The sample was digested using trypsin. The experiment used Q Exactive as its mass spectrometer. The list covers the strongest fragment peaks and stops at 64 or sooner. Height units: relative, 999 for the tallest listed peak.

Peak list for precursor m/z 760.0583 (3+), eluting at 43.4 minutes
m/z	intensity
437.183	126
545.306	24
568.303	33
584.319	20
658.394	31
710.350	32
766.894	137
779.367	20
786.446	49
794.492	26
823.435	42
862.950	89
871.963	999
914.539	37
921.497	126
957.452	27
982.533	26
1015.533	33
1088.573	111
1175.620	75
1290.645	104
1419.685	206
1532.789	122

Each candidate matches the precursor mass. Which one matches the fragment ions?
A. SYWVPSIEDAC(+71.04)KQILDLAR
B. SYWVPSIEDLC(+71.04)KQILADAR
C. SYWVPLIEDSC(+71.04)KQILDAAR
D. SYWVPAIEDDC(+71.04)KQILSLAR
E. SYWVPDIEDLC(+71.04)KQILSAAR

C fits best. The number of matched b and y ions is 4 for A, 9 for B, 15 for C, 4 for D and 4 for E.

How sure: good
Peak assignments: 437.183 [b3]; 545.306 [y5]; 568.303 [internal PLIED]; 658.394 [y6]; 710.350 [y12++]; 766.894 [y13++]; 786.446 [y7]; 823.435 [y14++]; 862.950 [y15-H2O++]; 871.963 [y15++]; 914.539 [y8]; 921.497 [y16++]; 1088.573 [y9]; 1175.620 [y10]; 1290.645 [y11]; 1419.685 [y12]; 1532.789 [y13]